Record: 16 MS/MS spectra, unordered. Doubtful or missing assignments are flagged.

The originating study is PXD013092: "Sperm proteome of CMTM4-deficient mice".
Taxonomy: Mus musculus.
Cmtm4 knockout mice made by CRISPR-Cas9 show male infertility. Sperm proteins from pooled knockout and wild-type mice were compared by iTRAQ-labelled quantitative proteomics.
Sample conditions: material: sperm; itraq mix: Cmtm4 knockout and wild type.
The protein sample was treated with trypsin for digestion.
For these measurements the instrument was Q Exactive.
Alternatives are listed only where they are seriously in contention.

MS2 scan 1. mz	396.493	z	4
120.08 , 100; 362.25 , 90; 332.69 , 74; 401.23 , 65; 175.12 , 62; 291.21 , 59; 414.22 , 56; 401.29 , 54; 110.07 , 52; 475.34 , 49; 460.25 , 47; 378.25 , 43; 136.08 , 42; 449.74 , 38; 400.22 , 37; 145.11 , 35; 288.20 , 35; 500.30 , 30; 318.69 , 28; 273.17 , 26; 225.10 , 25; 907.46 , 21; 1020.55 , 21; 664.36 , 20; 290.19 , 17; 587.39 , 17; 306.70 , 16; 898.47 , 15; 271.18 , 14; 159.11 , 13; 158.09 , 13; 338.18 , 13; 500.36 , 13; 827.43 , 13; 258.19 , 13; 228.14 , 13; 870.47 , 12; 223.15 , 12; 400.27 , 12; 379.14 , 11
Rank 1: [iTRAQ4plex]-QQVLSALSHIAK[iTRAQ4plex] - 99%
Chemical formula: C65[13C]6H123N19[15N]2O19
Explained intensity: 33%
Bonds covered: 7 of 11
Neutral mass: 1581.943 Da
Order not shown by the fragments: L4-S8
Peak identities: 110.07: imm. H, 145.11: tag ion, 273.17: b1, 291.21: y1, 306.70: y4 2+, 338.18: internal-LSH, 362.25: y2, 401.23: b2, 475.34: y3, 500.30: b3

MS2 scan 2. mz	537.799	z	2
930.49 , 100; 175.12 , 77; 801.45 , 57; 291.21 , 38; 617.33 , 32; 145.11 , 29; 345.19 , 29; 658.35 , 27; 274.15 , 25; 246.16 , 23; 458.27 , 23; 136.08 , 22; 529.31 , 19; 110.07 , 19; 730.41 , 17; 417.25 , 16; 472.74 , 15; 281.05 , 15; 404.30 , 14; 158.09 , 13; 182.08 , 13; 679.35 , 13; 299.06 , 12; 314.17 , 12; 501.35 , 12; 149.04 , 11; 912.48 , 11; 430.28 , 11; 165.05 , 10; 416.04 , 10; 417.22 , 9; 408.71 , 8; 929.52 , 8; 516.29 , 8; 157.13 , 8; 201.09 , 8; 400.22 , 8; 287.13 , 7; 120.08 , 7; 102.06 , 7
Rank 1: [iTRAQ4plex]-EAIAELER - 99%
Chemical formula: C43[13C]3H79N12[15N]O16
Explained intensity: 55%
Bonds covered: 6 of 7
Neutral mass: 1073.583 Da
Order not shown by the fragments: L6-E7
Peak identities: 102.06: imm. E, 145.11: tag ion, 158.09: y1-NH3, 175.12: y1, 201.09: internal-AE, 246.16: a1, 274.15: b1, 287.13: y2-NH3, 314.17: internal-IAE, 345.19: b2, 400.22: y3-NH3, 417.25: y3, 430.28: a3, 458.27: b3, 529.31: b4, 617.33: y5, 658.35: b5, 730.41: y6, 801.45: y7

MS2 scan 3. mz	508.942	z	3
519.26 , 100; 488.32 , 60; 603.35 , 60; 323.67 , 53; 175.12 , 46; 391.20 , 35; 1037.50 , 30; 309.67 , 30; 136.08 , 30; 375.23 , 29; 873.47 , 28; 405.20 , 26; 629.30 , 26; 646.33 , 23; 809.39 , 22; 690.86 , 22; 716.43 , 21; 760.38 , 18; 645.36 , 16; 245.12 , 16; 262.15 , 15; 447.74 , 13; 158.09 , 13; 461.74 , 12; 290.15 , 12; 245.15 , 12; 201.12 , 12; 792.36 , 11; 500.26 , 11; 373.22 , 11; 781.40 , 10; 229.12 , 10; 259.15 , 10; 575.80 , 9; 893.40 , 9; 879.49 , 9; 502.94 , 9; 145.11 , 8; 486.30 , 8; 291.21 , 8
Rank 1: [iTRAQ4plex]-SREEYLDLLSR - 99%
Chemical formula: C63[13C]3H109N18[15N]O22
Explained intensity: 76%
Bonds covered: 8 of 10
Neutral mass: 1523.804 Da
Order not shown by the fragments: S1-E3
Peak identities: 136.08: imm. Y, 145.11: tag ion, 158.09: y1-NH3, 175.12: y1, 201.12: internal-LS, 229.12: internal-LD, 245.12: y2-NH3, 259.15: b3 2+, 262.15: y2, 323.67: b4 2+, 375.23: y3, 405.20: b5 2+, 461.74: b6 2+, 488.32: y4, 500.26: b3-NH3, 502.94: precursor-H2O 3+, 519.26: b7 2+, 575.80: b8 2+, 603.35: y5, 629.30: b4-NH3, 646.33: b4, 716.43: y6, 781.40: a5, 792.36: b5-NH3, 809.39: b5, 879.49: y7, 1037.50: b7

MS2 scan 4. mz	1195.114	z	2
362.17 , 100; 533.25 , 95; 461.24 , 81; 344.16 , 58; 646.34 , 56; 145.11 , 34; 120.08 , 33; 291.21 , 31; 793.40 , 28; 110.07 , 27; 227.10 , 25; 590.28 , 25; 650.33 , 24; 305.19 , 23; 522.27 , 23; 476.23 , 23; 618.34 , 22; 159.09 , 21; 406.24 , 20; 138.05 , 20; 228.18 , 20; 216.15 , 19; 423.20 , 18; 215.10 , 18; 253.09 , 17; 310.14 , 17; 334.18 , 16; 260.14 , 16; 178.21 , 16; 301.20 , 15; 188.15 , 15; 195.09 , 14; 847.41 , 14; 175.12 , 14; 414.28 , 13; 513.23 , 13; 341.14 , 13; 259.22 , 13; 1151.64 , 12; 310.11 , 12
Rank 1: [iTRAQ4plex]-AMEGIFIK[iTRAQ4plex]PGADLSTGHDEL - 90%
Chemical formula: C100[13C]6H169N25[15N]2O33S
Explained intensity: 36%
Bonds covered: 6 of 19
Neutral mass: 2388.213 Da
Order not shown by the fragments: M2-E3, I7-G16, H17-L20
Peak identities: 110.07: imm. H, 120.08: imm. F, 145.11: tag ion, 188.15: a1, 216.15: b1, 310.11: internal-GHD, 341.14: internal-PGAD, 476.23: b3, 513.23: y4, 533.25: b4, 618.34: a5, 646.34: b5, 793.40: b6

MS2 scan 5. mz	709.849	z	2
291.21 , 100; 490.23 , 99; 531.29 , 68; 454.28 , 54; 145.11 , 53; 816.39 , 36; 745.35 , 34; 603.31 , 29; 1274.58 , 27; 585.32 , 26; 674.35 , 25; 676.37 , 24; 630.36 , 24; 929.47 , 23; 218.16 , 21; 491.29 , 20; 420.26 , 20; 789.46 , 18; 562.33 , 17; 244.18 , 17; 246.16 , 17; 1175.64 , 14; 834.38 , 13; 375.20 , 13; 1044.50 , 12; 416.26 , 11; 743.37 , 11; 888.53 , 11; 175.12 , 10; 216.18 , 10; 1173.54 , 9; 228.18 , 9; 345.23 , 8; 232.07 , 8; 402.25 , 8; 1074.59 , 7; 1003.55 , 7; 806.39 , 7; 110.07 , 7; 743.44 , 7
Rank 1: [iTRAQ4plex]-TEDLAC[Carbamidomethyl]MYK[iTRAQ4plex] - 99%
Chemical formula: C55[13C]6H99N13[15N]2O19S2
Explained intensity: 62%
Bonds covered: 8 of 8
Neutral mass: 1417.683 Da
Order not shown by the fragments: none
Peak identities: 145.11: tag ion, 218.16: a1, 232.07: internal-AC[Carbamidomethyl], 246.16: b1, 291.21: y1, 375.20: b2, 454.28: y2, 490.23: b3, 585.32: y3, 603.31: b4, 674.35: b5, 745.35: y4, 806.39: a6, 816.39: y5, 834.38: b6, 929.47: y6, 1044.50: y7, 1173.54: y8

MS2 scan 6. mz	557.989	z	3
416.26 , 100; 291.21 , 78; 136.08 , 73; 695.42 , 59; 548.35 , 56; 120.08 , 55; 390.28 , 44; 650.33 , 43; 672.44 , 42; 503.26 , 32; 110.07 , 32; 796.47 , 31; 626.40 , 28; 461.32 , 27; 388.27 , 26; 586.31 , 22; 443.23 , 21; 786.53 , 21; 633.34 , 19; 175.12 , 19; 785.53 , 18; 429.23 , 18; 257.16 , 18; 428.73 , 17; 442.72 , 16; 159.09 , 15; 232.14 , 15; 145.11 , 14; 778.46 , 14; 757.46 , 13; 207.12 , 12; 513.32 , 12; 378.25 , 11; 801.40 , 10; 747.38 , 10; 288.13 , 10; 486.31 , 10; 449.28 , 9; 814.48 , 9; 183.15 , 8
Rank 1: [iTRAQ4plex]-TGLPLSTYFSAVK[iTRAQ4plex] - 50% or [iTRAQ4plex]-TGLPISTYFSAVK[iTRAQ4plex] - 50%
Neutral mass: 1670.945 Da
Peak identities, taking the likeliest candidate: 120.08: imm. F, 136.08: imm. Y, 145.11: tag ion, 291.21: y1, 388.27: a3, 390.28: y2, 416.26: b3, 461.32: y3, 513.32: b4, 548.35: y4, 626.40: b5, 695.42: y5, 796.47: b7-H2O, 814.48: b7

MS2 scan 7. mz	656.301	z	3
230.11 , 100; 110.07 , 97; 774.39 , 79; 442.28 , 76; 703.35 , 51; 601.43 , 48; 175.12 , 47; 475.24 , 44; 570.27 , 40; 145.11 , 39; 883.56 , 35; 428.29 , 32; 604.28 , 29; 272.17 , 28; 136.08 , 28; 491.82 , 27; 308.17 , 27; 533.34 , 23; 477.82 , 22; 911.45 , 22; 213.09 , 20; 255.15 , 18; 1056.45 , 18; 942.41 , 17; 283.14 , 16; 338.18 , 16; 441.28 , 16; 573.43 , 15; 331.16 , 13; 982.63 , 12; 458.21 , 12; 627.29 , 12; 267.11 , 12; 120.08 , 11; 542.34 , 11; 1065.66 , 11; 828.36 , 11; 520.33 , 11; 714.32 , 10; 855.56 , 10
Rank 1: [iTRAQ4plex]-YFDGSGGNNHAVEHYR - 99%
Chemical formula: C83[13C]3H119N26[15N]O27
Explained intensity: 53%
Bonds covered: 13 of 15
Neutral mass: 1965.881 Da
Order not shown by the fragments: F2-D3
Peak identities: 110.07: imm. H, 120.08: imm. F, 136.08: imm. Y, 145.11: tag ion, 175.12: y1, 267.11: internal-EH, 308.17: b1, 338.18: y2, 458.21: y3-NH3, 475.24: y3, 570.27: b3, 604.28: y4, 627.29: b4, 703.35: y5, 714.32: b5, 774.39: y6, 828.36: b7, 911.45: y7, 942.41: b8, 1056.45: b9

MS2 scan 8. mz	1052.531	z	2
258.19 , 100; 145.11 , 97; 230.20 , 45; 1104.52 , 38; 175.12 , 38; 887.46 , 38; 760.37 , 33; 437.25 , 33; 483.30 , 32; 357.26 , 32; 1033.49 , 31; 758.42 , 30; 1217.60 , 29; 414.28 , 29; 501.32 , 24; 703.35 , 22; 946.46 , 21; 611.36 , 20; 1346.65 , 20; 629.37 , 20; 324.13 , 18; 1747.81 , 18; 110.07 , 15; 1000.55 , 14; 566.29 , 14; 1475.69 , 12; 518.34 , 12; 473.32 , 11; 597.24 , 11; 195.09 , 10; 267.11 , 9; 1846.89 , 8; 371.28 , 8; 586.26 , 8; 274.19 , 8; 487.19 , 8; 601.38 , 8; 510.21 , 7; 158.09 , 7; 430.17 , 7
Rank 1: [iTRAQ4plex]-LVGSQEELASWGHEYVR - 99%
Chemical formula: C91[13C]3H142N25[15N]O29
Explained intensity: 96%
Bonds covered: 16 of 16
Neutral mass: 2103.047 Da
Order not shown by the fragments: none
Peak identities: 110.07: imm. H, 145.11: tag ion, 158.09: y1-NH3, 175.12: y1, 195.09: internal-GH, 230.20: a1, 258.19: b1, 267.11: internal-HE, 274.19: y2, 324.13: internal-GHE, 357.26: b2, 414.28: b3, 430.17: internal-HEY, 437.25: y3, 473.32: a4, 483.30: b4-H2O, 487.19: internal-GHEY, 501.32: b4, 510.21: internal-WGHE, 566.29: y4, 601.38: a5, 611.36: b5-H2O, 629.37: b5, 703.35: y5, 758.42: b6, 760.37: y6, 887.46: b7, 946.46: y7, 1000.55: b8, 1033.49: y8, 1104.52: y9, 1217.60: y10, 1346.65: y11, 1475.69: y12, 1747.81: y15, 1846.89: y16

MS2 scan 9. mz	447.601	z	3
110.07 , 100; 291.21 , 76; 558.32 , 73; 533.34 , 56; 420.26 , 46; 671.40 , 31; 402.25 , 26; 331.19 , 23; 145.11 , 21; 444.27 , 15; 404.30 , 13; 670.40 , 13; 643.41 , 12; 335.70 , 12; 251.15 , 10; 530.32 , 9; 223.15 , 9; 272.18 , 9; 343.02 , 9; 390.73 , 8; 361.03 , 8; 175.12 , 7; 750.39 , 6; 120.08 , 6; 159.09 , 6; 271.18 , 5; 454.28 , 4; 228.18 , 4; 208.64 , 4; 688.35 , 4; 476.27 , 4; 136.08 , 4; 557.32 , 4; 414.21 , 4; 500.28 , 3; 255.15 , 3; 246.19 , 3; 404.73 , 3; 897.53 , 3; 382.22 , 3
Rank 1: [iTRAQ4plex]-WINLHLEK[iTRAQ4plex] - 99%
Chemical formula: C58[13C]6H101N15[15N]2O14
Explained intensity: 82%
Bonds covered: 7 of 7
Neutral mass: 1339.781 Da
Order not shown by the fragments: none
Peak identities: 110.07: imm. H, 145.11: tag ion, 159.09: imm. W, 223.15: internal-LH-CO, 251.15: internal-LH, 291.21: y1, 331.19: b1, 335.70: y4 2+, 402.25: y2-H2O, 404.73: b5 2+, 420.26: y2, 444.27: b2, 530.32: a3, 533.34: y3, 558.32: b3, 643.41: a4, 670.40: y4, 671.40: b4, 897.53: y6

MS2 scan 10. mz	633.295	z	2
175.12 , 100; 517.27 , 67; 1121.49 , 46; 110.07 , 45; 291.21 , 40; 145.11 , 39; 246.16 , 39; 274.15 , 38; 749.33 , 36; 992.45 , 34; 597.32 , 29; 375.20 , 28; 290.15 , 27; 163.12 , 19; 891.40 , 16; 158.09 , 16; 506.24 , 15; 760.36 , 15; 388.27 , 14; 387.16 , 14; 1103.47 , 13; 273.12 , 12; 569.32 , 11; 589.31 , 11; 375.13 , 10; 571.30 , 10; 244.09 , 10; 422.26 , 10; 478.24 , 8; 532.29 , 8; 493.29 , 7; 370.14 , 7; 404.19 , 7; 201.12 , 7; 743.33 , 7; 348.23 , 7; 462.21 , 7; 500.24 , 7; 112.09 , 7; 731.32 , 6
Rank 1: [iTRAQ4plex]-ETMQDLNDR - 99%
Chemical formula: C47[13C]3H84N15[15N]O20S
Explained intensity: 66%
Bonds covered: 7 of 8
Neutral mass: 1264.575 Da
Order not shown by the fragments: Q4-D5
Peak identities: 112.09: imm. R-NH3, 145.11: tag ion, 158.09: y1-NH3, 175.12: y1, 244.09: internal-QD, 246.16: a1, 273.12: y2-NH3, 274.15: b1, 290.15: y2, 375.13: internal-MQD, 375.20: b2, 387.16: y3-NH3, 404.19: y3, 478.24: a3, 500.24: y4-NH3, 506.24: b3, 517.27: y4, 731.32: b5-H2O, 743.33: y6-NH3, 749.33: b5, 760.36: y6, 891.40: y7, 992.45: y8

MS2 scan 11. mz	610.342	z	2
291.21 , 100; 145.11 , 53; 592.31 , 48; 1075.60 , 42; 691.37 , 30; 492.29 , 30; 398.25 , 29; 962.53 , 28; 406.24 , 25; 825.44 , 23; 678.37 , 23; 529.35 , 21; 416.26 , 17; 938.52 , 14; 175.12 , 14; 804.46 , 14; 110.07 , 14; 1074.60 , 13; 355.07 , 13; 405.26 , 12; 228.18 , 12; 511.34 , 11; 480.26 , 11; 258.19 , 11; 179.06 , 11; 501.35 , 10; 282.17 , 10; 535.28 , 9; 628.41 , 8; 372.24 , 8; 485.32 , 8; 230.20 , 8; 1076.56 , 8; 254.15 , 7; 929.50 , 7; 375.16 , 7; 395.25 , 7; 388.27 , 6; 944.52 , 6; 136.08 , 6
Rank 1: [iTRAQ4plex]-HLFWSNK[iTRAQ4plex] - 99%
Chemical formula: C53[13C]6H86N14[15N]2O12
Explained intensity: 39%
Bonds covered: 6 of 6
Neutral mass: 1218.669 Da
Order not shown by the fragments: none
Peak identities: 110.07: imm. H, 145.11: tag ion, 282.17: b1, 291.21: y1, 395.25: b2, 405.26: y2, 492.29: y3, 678.37: y4, 825.44: y5, 938.52: y6

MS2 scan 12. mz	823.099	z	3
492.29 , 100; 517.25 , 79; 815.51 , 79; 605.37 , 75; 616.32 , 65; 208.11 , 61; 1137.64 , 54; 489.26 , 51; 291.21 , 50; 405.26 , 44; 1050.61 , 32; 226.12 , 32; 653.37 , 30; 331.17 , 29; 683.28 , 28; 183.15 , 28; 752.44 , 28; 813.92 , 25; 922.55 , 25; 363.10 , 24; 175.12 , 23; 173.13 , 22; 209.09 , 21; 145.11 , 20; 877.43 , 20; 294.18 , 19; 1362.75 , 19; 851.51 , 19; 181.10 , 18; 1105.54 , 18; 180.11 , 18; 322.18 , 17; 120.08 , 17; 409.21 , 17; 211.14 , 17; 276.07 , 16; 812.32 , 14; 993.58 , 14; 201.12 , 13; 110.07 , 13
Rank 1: [iTRAQ4plex]-DAWVFGGIDPQSGAAVVHEIVR - 99%
Chemical formula: C109[13C]3H171N30[15N]O32
Explained intensity: 45%
Bonds covered: 13 of 21
Neutral mass: 2466.275 Da
Order not shown by the fragments: D1-A2, F5-G7, I8-D9, P10-Q11, H18-V21
Peak identities: 110.07: imm. H, 120.08: imm. F, 145.11: tag ion, 175.12: y1, 226.12: internal-PQ, 331.17: b2, 489.26: a3, 517.25: b3, 616.32: b4, 653.37: y5, 752.44: y6, 851.51: y7, 877.43: b7, 922.55: y8, 993.58: y9, 1050.61: y10, 1105.54: b9, 1137.64: y11, 1362.75: y13

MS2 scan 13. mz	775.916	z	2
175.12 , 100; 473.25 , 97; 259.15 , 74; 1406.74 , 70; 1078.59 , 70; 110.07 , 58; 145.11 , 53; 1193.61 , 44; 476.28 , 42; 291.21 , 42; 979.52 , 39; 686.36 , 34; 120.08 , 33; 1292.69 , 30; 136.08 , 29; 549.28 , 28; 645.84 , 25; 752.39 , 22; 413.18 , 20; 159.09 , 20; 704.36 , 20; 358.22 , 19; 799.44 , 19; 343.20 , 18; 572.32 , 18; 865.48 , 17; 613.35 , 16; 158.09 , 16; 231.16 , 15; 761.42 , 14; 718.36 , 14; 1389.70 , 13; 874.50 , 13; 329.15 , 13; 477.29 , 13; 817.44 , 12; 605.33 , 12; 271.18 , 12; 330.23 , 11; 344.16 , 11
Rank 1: [iTRAQ4plex]-NVDVNLFESTIR - 99%
Chemical formula: C65[13C]3H111N18[15N]O22
Explained intensity: 64%
Bonds covered: 9 of 11
Neutral mass: 1549.817 Da
Order not shown by the fragments: S9-I11
Peak identities: 120.08: imm. F, 145.11: tag ion, 158.09: y1-NH3, 175.12: y1, 231.16: a1, 259.15: b1, 271.18: y2-NH3, 329.15: internal-DVN, 330.23: a2, 358.22: b2, 473.25: b3, 476.28: y4, 572.32: b4, 605.33: y5, 686.36: b5, 752.39: y6, 799.44: b6, 865.48: y7, 979.52: y8, 1078.59: y9, 1193.61: y10, 1292.69: y11

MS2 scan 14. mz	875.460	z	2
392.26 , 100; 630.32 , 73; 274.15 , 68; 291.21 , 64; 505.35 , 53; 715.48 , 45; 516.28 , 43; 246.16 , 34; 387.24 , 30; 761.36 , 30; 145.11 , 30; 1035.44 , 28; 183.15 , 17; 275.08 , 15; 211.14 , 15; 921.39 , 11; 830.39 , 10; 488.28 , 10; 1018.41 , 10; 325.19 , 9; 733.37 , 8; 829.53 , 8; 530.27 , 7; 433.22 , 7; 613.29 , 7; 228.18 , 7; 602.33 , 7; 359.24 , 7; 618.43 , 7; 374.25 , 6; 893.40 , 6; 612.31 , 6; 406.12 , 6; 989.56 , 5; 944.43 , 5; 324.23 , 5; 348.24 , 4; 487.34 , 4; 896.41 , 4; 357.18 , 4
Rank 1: [iTRAQ4plex]-ELENMC[Carbamidomethyl]NPIITK[iTRAQ4plex] - 99%
Chemical formula: C69[13C]6H128N18[15N]2O23S2
Explained intensity: 94%
Bonds covered: 11 of 11
Neutral mass: 1748.905 Da
Order not shown by the fragments: none
Peak identities: 145.11: tag ion, 183.15: internal-PI-CO, 211.14: internal-PI, 246.16: a1, 274.15: b1, 275.08: internal-C[Carbamidomethyl]N, 291.21: y1, 324.23: internal-PII, 325.19: internal-NPI, 357.18: internal-LEN, 359.24: a2, 374.25: y2-H2O, 387.24: b2, 392.26: y2, 406.12: internal-NMC[Carbamidomethyl], 487.34: y3-H2O, 488.28: a3, 505.35: y3, 516.28: b3, 602.33: a4, 612.31: b4-H2O, 613.29: b4-NH3, 618.43: y4, 630.32: b4, 715.48: y5, 733.37: a5, 761.36: b5, 829.53: y6, 893.40: a6, 921.39: b6, 989.56: y7, 1018.41: b7-NH3, 1035.44: b7

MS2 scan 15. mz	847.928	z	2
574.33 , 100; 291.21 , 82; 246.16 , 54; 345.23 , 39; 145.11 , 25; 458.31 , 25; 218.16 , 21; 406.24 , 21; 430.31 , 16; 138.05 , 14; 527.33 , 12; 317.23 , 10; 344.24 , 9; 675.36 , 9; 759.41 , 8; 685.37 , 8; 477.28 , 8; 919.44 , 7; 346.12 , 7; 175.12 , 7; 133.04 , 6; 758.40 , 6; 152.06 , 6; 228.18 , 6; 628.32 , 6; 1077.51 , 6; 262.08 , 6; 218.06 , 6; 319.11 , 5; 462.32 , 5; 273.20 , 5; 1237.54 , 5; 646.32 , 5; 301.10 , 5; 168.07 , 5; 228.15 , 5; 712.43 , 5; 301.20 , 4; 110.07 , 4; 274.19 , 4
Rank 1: [iTRAQ4plex]-TVLC[Carbamidomethyl]GTC[Carbamidomethyl]GQPADK[iTRAQ4plex] - 99%
Chemical formula: C64[13C]6H119N19[15N]2O23S2
Explained intensity: 84%
Bonds covered: 11 of 12
Neutral mass: 1693.841 Da
Order not shown by the fragments: G8-Q9
Peak identities: 133.04: imm. C(cam), 145.11: tag ion, 218.06: internal-C[Carbamidomethyl]G, 218.16: a1, 246.16: b1, 262.08: internal-TC[Carbamidomethyl], 273.20: y1-H2O, 274.19: y1-NH3, 291.21: y1, 301.10: internal-C[Carbamidomethyl]GT-H2O, 317.23: a2, 319.11: internal-C[Carbamidomethyl]GT, 345.23: b2, 346.12: internal-C[Carbamidomethyl]GQ, 406.24: y2, 430.31: a3, 458.31: b3, 477.28: y3, 574.33: y4, 675.36: b5, 685.37: y5-NH3, 758.40: b6-H2O, 759.41: y6, 919.44: y7, 1077.51: y9, 1237.54: y10

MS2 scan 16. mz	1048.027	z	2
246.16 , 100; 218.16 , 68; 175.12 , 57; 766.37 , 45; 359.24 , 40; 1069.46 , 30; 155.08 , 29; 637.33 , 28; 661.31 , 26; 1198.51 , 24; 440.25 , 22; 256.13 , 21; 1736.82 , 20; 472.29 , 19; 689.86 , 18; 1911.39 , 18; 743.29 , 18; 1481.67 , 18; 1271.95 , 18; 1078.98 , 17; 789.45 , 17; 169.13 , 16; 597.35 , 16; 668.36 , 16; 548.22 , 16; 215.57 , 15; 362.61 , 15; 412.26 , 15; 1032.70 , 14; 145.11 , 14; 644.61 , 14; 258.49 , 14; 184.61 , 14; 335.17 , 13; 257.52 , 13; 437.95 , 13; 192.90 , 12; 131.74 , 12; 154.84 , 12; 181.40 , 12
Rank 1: [iTRAQ4plex]-TIPGTALVEMGDEYAVER - 90%
Chemical formula: C88[13C]3H147N22[15N]O31S
Explained intensity: 54%
Bonds covered: 7 of 17
Neutral mass: 2094.039 Da
Order not shown by the fragments: P3-V8, M10-D12, Y14-E17
Peak identities: 145.11: tag ion, 155.08: internal-PG, 175.12: y1, 218.16: a1, 246.16: b1, 256.13: internal-PGT, 359.24: b2, 440.25: internal-PGTAL, 637.33: y5, 766.37: y6, 1069.46: y9, 1198.51: y10, 1736.82: y16